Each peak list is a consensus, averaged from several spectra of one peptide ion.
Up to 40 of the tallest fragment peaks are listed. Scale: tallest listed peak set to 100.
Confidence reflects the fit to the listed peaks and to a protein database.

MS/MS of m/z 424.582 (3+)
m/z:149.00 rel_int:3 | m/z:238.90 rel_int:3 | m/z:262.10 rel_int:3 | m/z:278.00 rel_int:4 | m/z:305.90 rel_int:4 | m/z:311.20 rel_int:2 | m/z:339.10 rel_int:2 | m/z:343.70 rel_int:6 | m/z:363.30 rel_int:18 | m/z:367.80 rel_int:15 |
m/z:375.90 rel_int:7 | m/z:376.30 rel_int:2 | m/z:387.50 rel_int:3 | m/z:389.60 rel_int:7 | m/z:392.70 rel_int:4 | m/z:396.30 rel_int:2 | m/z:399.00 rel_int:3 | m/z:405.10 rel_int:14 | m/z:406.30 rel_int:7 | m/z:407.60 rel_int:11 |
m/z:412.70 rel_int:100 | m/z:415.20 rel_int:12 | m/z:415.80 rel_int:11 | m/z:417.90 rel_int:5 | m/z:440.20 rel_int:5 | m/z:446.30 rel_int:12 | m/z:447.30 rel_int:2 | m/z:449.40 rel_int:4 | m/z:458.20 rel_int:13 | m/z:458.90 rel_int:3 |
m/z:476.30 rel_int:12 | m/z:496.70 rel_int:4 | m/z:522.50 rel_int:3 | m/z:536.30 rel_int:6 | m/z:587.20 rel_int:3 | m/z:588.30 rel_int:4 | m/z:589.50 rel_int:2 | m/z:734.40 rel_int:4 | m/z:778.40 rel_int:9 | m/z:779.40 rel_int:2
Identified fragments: y2 = 262.10, b4-H2O = 339.10, y3 = 363.30, y7++ = 407.60, b5-H2O = 440.20, b9-H2O++ = 446.30, b5 or y8++ = 458.20, y4 = 476.30, b8-H2O = 778.40, b8-H2O 13C = 779.40
Ranking:
#1 EGGLTKPILTSR, 99%
Elemental formula: C55H98N16O18 | Share of listed intensity explained: 26% | Cleavages seen: 4 of 11 | Protein: Uncharacterized protein C1952.02 (SPAC1952.02, Q9UUK4) | Position in protein: 21-32 | Protein's organism: Schizosaccharomyces pombe | Order not fixed by the main ion series: E1-T5, K6-I8, S11-R12

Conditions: The sample material stems from Schizosaccharomyces pombe. Which fragmentation method? CID. Fragment tolerance: 0.5 m/z.